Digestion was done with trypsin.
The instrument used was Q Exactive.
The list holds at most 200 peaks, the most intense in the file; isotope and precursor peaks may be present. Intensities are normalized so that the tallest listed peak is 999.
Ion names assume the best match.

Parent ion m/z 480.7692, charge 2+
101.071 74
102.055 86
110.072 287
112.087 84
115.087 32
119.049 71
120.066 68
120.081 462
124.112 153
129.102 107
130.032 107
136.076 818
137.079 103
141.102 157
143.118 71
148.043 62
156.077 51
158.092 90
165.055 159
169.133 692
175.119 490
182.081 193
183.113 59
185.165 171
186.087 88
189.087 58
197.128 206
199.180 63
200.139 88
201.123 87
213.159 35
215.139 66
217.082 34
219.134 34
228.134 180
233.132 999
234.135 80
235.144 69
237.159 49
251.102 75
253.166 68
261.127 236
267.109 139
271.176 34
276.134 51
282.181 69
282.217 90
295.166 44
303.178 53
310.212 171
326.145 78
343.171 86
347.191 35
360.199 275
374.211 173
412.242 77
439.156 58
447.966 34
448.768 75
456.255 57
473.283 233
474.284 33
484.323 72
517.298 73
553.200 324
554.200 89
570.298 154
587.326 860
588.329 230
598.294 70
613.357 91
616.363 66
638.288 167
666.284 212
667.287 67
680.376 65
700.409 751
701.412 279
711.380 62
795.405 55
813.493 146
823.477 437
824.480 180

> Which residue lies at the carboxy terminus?
R (arginine).

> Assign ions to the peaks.
y1 = 175.119 | y2 = 303.178 | y3 = 360.199 | y4 = 473.283 | y5 = 587.326 | y6 = 700.409 | y7 = 813.493 | b2 = 261.127 | b3 = 374.211 | y1-NH3 = 158.092 | y3-NH3 = 343.171 | y4-NH3 = 456.255 | y5-NH3 = 570.298 | b2-CH4SO = 197.128 | b3-CH4SO = 310.212 | a2 = 233.132 | precursor-CH4SO^2 = 448.768 | Imm-Q = 101.071 | Imm-R-NH3 = 112.087 | a2+i = 234.135 | y4+i = 474.284 | y5+i = 588.329 | y6+i = 701.412

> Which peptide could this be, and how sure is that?
1. M(ox)LINLGQR [99%]